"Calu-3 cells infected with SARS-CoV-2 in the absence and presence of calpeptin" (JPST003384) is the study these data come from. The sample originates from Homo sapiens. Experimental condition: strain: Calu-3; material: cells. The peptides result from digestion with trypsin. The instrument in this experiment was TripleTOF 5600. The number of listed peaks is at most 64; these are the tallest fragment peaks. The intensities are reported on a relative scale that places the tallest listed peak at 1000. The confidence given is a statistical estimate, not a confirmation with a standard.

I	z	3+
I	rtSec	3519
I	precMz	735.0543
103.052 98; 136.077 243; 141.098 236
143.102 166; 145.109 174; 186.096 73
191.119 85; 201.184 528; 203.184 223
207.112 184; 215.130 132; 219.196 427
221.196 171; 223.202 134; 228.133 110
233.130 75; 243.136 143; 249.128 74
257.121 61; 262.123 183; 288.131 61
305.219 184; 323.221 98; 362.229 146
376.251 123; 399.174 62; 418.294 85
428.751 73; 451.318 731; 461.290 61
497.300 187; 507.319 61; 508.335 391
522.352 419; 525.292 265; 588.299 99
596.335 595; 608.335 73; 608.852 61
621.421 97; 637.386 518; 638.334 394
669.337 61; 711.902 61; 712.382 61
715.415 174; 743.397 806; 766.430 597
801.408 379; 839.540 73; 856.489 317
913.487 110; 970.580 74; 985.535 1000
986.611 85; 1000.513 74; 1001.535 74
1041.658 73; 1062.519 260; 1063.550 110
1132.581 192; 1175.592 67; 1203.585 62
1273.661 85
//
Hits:
1. [+304.2054]-GYAFIEFASFEDAK[+304.2054]	secure, 99%
Modifications: an iTRAQ 8-plex tag on the N-terminus and an iTRAQ 8-plex tag on K14; Calculated monoisotopic mass: 2202.1458 Da; Error: -2.2 ppm; Share of listed intensity explained: 47%; Source protein: Nucleolin (NCL, P19338); Species: Homo sapiens; Order not shown by the fragments: none
Peak assignments: 136.077 [imm(Y)]; 362.229 [b1]; 451.318 [y1]; 497.300 [a2]; 522.352 [y2]; 525.292 [b2]; 596.335 [b3]; 637.386 [y3]; 743.397 [b4]; 766.430 [y4]; 856.489 [b5]; 913.487 [y5]; 985.535 [b6]; 1000.513 [y6]; 1132.581 [b7]